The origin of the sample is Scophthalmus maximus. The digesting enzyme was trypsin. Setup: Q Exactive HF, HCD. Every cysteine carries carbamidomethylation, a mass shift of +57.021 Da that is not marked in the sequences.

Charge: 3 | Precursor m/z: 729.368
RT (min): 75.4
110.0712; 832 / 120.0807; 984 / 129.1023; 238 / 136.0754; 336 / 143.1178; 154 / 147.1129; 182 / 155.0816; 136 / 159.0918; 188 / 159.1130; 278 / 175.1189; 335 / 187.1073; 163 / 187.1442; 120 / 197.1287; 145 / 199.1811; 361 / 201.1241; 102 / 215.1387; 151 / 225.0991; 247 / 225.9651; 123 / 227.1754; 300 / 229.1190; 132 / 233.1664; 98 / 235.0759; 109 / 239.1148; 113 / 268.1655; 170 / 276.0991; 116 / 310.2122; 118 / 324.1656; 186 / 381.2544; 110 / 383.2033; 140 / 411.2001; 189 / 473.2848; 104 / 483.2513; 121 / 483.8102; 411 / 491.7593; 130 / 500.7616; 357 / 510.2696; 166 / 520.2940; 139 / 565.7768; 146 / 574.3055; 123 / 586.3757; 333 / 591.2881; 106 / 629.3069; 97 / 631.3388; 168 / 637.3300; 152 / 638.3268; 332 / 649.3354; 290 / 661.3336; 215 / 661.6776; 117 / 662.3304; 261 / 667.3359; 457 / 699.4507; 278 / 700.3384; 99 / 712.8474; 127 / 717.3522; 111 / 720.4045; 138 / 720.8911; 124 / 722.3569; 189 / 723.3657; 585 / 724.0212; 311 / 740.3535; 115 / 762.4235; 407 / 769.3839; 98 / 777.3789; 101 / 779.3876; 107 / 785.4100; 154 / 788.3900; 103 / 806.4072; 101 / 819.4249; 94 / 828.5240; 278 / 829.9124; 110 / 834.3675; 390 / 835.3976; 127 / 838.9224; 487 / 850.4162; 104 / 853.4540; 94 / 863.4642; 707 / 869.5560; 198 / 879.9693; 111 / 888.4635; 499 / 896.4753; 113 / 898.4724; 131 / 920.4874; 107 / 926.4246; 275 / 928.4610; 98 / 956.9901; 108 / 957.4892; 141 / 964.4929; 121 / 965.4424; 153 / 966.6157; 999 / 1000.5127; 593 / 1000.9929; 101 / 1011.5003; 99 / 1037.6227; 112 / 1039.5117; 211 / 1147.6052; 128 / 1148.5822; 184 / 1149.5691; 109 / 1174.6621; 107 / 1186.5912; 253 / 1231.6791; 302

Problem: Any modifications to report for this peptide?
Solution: No modifications to list.

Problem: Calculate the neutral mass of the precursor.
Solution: Mass (neutral) 2185.082 Da, computed as (m/z − 1.00728) × 3.

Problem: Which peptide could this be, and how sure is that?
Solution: SVSHVTEADLFHTIETLMR (secure)

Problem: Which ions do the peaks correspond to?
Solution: {"immonium H": 110.0712, "immonium F": 120.0807, "a2": 159.1130, "y1": 175.1189, "b2": 187.1073, "int VT": 201.1241, "int SH": 225.0991, "int DL": 229.1190, "int HT": 239.1148, "int VSH": 324.1656, "a4": 383.2033, "b4": 411.2001, "y8-H2O++": 491.7593, "y8++": 500.7616, "b5": 510.2696, "y4": 520.2940, "y9-NH3++": 565.7768, "y9++": 574.3055, "y16+++": 638.3268, "y5": 649.3354, "b12++": 662.3304, "y17+++": 667.3359, "b13++": 712.8474, "b7-H2O": 722.3569, "p-H2O+++": 723.3657, "b7": 740.3535, "y6": 762.4235, "b14++": 769.3839, "y13-H2O++": 779.3876, "y13++": 788.3900, "y14-H2O++": 829.9124, "y14++": 838.9224, "y7": 863.4642, "y15++": 888.4635, "b9": 926.4246, "y16++": 956.9901, "y16++ 13C": 957.4892, "y8": 1000.5127, "b10": 1039.5117, "y9": 1147.6052, "b11": 1186.5912}
Probably co-isolated: LTLQEDLTSM[Oxidation]APGLIIQAVR (3+, m/z 729.07): b2 215.1387, y4 473.2848, y6 699.4507, y8 869.5560, y9 966.6157